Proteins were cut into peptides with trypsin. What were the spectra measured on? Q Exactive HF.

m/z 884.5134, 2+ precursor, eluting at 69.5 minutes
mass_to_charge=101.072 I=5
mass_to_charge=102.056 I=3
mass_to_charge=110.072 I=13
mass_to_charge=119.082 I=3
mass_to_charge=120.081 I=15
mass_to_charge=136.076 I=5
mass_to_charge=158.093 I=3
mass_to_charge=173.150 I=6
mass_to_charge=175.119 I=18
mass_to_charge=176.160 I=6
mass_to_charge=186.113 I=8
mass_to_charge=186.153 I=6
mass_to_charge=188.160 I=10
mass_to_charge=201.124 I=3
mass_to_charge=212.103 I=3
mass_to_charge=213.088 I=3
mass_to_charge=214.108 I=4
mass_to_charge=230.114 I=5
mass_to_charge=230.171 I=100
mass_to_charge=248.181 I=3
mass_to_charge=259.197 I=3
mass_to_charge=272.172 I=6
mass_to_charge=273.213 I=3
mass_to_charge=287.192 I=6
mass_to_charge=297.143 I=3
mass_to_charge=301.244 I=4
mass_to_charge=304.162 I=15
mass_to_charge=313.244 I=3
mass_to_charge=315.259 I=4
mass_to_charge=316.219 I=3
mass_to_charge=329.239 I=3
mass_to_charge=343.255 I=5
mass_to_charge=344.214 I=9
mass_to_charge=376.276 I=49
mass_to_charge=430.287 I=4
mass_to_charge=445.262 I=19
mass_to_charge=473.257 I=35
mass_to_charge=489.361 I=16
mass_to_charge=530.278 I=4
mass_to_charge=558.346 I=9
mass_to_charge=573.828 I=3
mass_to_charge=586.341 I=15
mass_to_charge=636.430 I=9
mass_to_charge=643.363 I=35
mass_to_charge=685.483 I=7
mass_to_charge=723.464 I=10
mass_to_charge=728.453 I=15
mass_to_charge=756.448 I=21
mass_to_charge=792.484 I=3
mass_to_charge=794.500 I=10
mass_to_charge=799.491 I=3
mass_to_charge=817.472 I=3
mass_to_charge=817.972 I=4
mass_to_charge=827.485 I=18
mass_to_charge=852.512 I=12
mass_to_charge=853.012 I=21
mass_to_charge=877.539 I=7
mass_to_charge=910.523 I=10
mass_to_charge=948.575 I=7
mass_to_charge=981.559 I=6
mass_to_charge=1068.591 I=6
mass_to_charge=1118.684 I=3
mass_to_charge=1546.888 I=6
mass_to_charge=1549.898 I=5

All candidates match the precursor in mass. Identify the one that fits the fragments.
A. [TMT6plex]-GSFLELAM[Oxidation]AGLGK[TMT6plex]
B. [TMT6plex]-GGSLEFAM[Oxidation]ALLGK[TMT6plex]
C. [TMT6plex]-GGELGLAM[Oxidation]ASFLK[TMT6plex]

It's C: [TMT6plex]-GGELGLAM[Oxidation]ASFLK[TMT6plex].

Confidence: 0.99
Assigned peaks: [(102.056, "immonium E"), (120.081, "immonium F"), (230.171, "whole tag"), (259.197, "a1"), (287.192, "b1"), (316.219, "a2"), (344.214, "b2"), (376.276, "y1"), (445.262, "a3"), (473.257, "b3"), (489.361, "y2"), (558.346, "a4"), (586.341, "b4"), (636.430, "y3"), (643.363, "b5"), (723.464, "y4"), (728.453, "a6"), (756.448, "b6"), (794.500, "y5"), (799.491, "a7"), (827.485, "b7"), (852.512, "prec-CH4SO²⁺"), (853.012, "prec-CH4SO²⁺ iso1"), (877.539, "y6-CH4SO"), (910.523, "b8-CH4SO"), (948.575, "y7-CH4SO"), (981.559, "b9-CH4SO"), (1068.591, "b10-CH4SO"), (1118.684, "y9-CH4SO")]